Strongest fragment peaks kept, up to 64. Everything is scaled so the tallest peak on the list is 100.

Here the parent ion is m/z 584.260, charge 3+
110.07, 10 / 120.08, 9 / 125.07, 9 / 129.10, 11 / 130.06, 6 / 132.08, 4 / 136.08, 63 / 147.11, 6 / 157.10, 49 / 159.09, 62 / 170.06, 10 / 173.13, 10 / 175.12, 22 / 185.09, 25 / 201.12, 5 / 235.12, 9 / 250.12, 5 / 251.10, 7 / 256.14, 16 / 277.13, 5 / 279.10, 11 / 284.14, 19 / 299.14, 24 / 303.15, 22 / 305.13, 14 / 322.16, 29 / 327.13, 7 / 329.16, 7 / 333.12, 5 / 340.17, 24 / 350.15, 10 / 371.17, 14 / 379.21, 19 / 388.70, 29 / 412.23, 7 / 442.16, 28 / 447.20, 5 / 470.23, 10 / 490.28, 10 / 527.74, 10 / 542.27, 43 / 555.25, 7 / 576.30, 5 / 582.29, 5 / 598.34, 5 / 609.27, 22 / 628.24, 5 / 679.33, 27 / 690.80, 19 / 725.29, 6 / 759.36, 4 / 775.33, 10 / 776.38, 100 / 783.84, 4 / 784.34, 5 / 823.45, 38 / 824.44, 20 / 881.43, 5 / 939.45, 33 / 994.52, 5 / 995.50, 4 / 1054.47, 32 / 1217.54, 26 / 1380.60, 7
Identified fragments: 776.38 [y6], 136.08 [immonium Y], 159.09 [immonium W], 157.10 [a2], 542.27 [y4], 939.45 [y7], 1054.47 [y8], 322.16 [internal-WY-CO], 388.70 [y6++], 442.16 [internal-YYD], 679.33 [y5], 1217.54 [y9], 185.09 [b2], 299.14 [internal-YY-CO], 340.17 [y5++], 175.12 [y1], 609.27 [y9++], 284.14 [internal-PW], 690.80 [y10++], 379.21 [y3], 256.14 [internal-PW-CO], 371.17 [b3], 279.10 [internal-YD], 470.23 [y7++], 775.33 [y11-NH3++], 350.15 [internal-WY], 110.07 [immonium H], 527.74 [y8++], 120.08 [immonium F], 235.12 [internal-PH], 251.10 [internal-YD-CO], 1380.60 [y10], 555.25 [y12+++], 327.13 [internal-YY], 725.29 [internal-PWYYD], 784.34 [y11++ isotope], 447.20 [internal-PWY], 628.24 [internal-WYYD], 783.84 [y11++], 759.36 [y6-NH3]
Candidates: {"SPWYYDYPHYGFR": 0.99}
Modified residues: none | Chemical formula: C87H103N19O21 | Theoretical neutral mass: 1749.7576 Da | Share of listed intensity explained: 79% | Bonds covered: 11 of 12 | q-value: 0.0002 | Termini: one end was not made by the enzyme | Stretches of unproven order: G11-F12

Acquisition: Sample species: Prevotella intermedia ATCC 25611 = DSM 20706. Enzyme: trypsin. The instrument was Orbitrap Fusion Lumos.